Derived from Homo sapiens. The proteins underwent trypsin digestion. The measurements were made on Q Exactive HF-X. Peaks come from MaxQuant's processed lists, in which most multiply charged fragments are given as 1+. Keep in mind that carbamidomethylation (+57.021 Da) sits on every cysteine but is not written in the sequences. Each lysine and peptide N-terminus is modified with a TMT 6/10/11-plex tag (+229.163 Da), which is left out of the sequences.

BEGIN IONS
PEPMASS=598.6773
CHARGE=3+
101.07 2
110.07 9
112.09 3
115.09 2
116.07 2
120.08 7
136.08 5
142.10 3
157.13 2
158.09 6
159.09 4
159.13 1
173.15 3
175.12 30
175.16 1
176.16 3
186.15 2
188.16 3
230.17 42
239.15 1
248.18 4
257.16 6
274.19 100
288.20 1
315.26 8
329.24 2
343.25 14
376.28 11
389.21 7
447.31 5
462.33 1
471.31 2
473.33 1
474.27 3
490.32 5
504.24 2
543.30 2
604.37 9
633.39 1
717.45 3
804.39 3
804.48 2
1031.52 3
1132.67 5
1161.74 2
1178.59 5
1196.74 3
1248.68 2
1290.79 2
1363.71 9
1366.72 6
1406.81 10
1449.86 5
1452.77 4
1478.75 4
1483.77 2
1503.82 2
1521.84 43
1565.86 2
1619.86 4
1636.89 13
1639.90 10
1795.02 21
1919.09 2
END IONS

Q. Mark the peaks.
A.
ion	m/z
y1 +R	175.12
y2 +V	274.19
y3 +D	389.21
y4 +D	504.24
b1 +L	343.25
b2 +F	490.32
b3 +N	604.37
b4 +L	717.45
b5 +S	804.48
b6 +K	1161.74
b7 +E	1290.79
y1-NH3	158.09
y2-NH3	257.16
b9-NH3	1503.82
a1	315.26
a2	462.33
imm(R-NH3)	112.09
imm(F)	120.08
tag ion	230.17

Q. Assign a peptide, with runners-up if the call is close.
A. LFNLSKEDDVR
Reliability: 0.99